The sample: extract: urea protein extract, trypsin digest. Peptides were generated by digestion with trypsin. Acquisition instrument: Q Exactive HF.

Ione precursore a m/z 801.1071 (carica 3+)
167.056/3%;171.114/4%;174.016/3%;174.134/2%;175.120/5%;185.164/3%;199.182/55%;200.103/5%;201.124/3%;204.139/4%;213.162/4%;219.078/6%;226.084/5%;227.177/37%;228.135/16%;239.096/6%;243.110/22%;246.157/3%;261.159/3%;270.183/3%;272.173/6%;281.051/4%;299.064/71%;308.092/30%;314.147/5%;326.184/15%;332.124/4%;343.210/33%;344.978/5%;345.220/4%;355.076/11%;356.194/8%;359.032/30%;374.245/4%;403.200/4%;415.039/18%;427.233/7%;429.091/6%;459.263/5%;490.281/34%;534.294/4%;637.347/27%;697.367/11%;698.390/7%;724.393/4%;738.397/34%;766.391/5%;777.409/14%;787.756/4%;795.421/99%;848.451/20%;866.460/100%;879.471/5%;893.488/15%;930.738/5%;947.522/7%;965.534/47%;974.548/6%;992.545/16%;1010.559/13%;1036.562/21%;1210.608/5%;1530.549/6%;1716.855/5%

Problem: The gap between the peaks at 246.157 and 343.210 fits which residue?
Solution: A difference of 97.053 is observed; it matches proline (P), residue mass 97.053.

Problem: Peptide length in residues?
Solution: Residue count: 22.

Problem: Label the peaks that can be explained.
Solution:
246.157  y2+
343.210  y3+
490.281  y4+
637.347  y5+
738.397  y6+
795.421  y7+
866.460  y8+
965.534  y9+
1036.562  y10+
227.177  b2+
534.294  b5+
697.367  b6+
1010.559  b9+
326.184  y3-NH3+
777.409  y7-H2O+
848.451  y8-H2O+
947.522  y9-H2O+
893.488  b8-H2O+
992.545  b9-H2O+
199.182  a2+
171.114  AV internal
185.164  VL-CO internal
200.103  QA internal
201.124  TV internal
213.162  VL internal
228.135  LN internal
243.110  NQ internal
314.147  NQA internal
356.194  LNQ internal
427.233  LNQA internal

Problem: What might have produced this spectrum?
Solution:
- ILYGSYLTVLNQAVAGTFFPRA	99%

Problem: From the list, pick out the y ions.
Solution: y2, y3, y4, y5, y6, y7, y8, y9 and y10.

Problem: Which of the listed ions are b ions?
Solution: b2, b5, b6 and b9.

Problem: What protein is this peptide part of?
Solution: Putative salivary secreted protein (A0A4D5RHC0, Ixodes scapularis), residues 260 to 281 (other genes whose proteins hold it: 1).